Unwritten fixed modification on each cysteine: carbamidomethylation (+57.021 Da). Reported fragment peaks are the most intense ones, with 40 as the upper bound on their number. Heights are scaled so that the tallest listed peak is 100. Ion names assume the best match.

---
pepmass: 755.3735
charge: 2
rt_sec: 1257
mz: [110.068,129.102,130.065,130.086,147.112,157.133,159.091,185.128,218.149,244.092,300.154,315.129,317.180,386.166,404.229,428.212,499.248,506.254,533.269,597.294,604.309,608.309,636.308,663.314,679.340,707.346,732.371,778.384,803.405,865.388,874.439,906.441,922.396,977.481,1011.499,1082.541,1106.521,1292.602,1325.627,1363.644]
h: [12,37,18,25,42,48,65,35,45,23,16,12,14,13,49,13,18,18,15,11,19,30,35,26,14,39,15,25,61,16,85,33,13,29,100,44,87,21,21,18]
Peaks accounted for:
1011.499  y9
1106.521  b11
874.439  y8
159.091  Imm-W
803.405  y7
404.229  y3
157.133  a2
218.149  y2
1082.541  y10
147.112  y1
707.346  b7
129.102  y1-H2O
636.308  b6
185.128  b2
906.441  b9
977.481  b10
663.314  y12(2+)
130.086  y1-NH3
778.384  b8
244.092  internal DQ
1325.627  y12
1292.602  b12
604.309  y5
499.248  b5
1363.644  b13
506.254  y9(2+)
300.154  b3
533.269  y4
732.371  y6
428.212  b4
315.129  internal DQA
597.294  y11-NH3(2+)
Candidate peptides:
1. AIDQAHAAQAEWAK: 0.99
PTMs: none | Chemical formula: C66H100N20O21 | Precursor mass error: -3.1 ppm | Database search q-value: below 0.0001 | Taxon: Sordaria macrospora

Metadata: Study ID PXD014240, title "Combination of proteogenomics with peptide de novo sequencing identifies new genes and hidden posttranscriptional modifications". The sample derives from Sordaria macrospora. Experimental condition: strain: R19027 (wild type); genotype: wild type; genome: PRJNA391581; material: mycelium; time: 7 days; medium: BMM liquid medium; method: trypsin digestion, pH 8. The digestion used trypsin.